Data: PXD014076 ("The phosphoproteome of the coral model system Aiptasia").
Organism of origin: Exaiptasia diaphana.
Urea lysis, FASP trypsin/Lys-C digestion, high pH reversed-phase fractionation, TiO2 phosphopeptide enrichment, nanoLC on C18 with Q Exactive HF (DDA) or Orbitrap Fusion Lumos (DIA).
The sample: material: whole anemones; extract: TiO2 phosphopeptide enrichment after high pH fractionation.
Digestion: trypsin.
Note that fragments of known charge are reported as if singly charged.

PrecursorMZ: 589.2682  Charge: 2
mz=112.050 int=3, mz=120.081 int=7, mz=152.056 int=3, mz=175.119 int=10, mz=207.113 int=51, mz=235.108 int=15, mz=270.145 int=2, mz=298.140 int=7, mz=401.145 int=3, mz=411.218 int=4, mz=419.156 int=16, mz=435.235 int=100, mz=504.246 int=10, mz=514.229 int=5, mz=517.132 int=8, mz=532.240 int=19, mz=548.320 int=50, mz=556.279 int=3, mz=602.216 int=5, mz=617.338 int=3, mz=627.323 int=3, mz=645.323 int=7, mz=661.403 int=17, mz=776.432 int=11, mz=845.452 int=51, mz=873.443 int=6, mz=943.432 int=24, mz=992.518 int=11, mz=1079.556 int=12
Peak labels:
| m/z | ion |
|---|---|
| 175.119 | y1 |
| 435.235 | y3 |
| 548.320 | y4 |
| 661.403 | y5 |
| 776.432 | y6 |
| 943.432 | y7 |
| 235.108 | b2 |
| 517.132 | b4 |
| 845.452 | y7-H3PO4 |
| 992.518 | y8-H3PO4 |
| 419.156 | b4-H3PO4 |
| 532.240 | b5-H3PO4 |
| 645.323 | b6-H3PO4 |
| 207.113 | a2 |
| 120.081 | F immonium |
What it could be:
#1 SFS(+79.97)DIIPYR (99%)
Modified residues: phosphorylation on S3 | Chemical formula: C51H77N12O18P | Error: +0.2 ppm | Intensity explained: 85% | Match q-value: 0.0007 | Protein: Uncharacterized protein (A0A913XMC5) | Taxon: Exaiptasia diaphana | Precursor neutral mass: 1176.522 Da | Order not shown by the fragments: S1-F2, P7-Y8